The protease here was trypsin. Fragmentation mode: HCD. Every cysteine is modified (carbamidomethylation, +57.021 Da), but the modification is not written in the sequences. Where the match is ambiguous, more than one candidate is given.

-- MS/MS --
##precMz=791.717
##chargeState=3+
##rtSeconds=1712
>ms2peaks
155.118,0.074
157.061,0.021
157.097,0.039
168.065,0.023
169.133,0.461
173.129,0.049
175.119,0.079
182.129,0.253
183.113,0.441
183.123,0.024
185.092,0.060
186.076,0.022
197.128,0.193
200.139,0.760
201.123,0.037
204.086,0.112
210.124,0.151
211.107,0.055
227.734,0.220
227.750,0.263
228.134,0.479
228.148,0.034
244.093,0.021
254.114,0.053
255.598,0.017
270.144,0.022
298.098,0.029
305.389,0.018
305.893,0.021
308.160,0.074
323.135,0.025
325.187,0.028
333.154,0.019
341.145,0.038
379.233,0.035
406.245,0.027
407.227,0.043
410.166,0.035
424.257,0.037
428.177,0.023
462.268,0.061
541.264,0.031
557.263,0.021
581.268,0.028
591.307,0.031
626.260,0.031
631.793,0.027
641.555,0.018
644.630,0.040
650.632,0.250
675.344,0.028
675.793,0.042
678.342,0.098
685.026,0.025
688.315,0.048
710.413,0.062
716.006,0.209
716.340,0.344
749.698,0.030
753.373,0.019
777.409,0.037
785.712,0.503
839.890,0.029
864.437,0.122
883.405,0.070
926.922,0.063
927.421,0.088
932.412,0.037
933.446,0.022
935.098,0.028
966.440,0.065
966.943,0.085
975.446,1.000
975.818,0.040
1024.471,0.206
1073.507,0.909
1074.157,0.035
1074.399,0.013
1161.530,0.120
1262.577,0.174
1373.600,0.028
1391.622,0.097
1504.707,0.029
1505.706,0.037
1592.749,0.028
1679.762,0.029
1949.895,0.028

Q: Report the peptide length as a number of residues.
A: Length: 22 residues.

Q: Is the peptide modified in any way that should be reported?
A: No, none.

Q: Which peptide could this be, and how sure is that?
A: QVPVPSSSSLETHCSVSESVTR - 0.99

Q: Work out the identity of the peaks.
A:
internal-PS-CO 157.097
internal-VP-CO 169.133
internal-SL-CO 173.129
y(1) 175.119
internal-SL-H2O 183.113
internal-PS 185.092
internal-VP 197.128
a(2) 200.139
internal-SL 201.123
b(2)-H2O 210.124
b(2)-NH3 211.107
b(2) 228.134
internal-HC 298.098
b(3)-NH3 308.160
b(3) 325.187
b(4)-H2O 406.245
b(4)-NH3 407.227
b(4) 424.257
y(4) 462.268
y(10)^2 581.268
y(5) 591.307
y(11)^2 631.793
b(13)^2 675.344
y(6) 678.342
y(20)^3 716.006
y(20)^3 M+1 716.340
y(7) 777.409
prec-H2O^3 785.712
y(15)^2 839.890
y(8) 864.437
y(16)^2 883.405
y(17)^2 926.922
y(17)^2 M+1 927.421
y(18)-H2O^2 966.440
y(18)-H2O^2 M+1 966.943
y(18)^2 975.446
y(9) 1024.471
y(20)^2 1073.507
y(10) 1161.530
y(11) 1262.577
y(12)-H2O 1373.600
y(12) 1391.622
y(13) 1504.707
y(13) M+1 1505.706
y(18) 1949.895